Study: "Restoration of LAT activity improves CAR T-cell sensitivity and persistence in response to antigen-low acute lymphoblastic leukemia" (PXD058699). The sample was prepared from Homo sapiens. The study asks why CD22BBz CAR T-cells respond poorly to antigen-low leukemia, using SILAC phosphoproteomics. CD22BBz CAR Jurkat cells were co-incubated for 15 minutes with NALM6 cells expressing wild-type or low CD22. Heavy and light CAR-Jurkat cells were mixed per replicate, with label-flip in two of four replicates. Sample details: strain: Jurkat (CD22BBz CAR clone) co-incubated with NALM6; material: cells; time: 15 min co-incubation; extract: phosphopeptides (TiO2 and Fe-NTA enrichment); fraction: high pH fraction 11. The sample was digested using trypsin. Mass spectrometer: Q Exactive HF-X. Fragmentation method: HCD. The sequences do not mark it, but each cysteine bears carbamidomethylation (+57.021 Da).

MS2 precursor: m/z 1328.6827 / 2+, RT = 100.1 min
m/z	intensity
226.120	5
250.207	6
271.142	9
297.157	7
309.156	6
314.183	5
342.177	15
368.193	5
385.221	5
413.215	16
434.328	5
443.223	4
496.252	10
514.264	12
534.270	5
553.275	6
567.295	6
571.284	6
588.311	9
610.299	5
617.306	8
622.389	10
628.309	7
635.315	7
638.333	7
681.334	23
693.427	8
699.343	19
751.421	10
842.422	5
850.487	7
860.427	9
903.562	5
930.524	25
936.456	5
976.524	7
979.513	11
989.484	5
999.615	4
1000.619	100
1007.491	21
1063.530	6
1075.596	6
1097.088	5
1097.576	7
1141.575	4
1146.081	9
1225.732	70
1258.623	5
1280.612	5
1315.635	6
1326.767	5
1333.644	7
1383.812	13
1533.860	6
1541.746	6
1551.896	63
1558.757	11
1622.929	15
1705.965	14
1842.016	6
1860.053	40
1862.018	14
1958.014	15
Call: GAAAAATGQPGT[+79.9663]APAGTPGAPPLAGMAIVK[+4.0251] (prob. 99%)
Mods: phosphorylation on T12 and a SILAC label on K30 | Formula: C112H183[2H]4N32O38PS | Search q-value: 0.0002 | Order taken from the database: G1-A4, P10-T12, P14-A15, P18-A20, P22-L23, G25-M26, A27-I28, V29-K30
Peak identities: int QP (226.120); y2 (250.207); b4 (271.142); int APAG (297.157); a5 (314.183); b5 (342.177); a6 (385.221); b6 (413.215); y4 (434.328); b7-H2O (496.252); b7 (514.264); b8-H2O (553.275); int PPLAGM (567.295); b8 (571.284); y6 (622.389); b9-H2O (681.334); y7 (693.427); b9 (699.343); y9 (903.562); y21-H3PO4++ (930.524); b12-H3PO4 (936.456); y21++ (979.513); y10 (1000.619); b13-H3PO4 (1007.491); y23-NH3++ (1063.530); y13 (1225.732); y14 (1326.767); b17-H3PO4 (1333.644); y15 (1383.812); y17 (1551.896); b20-H3PO4 (1558.757); y18 (1622.929); y19-H3PO4 (1705.965); y21-H3PO4 (1860.053); y21 (1958.014)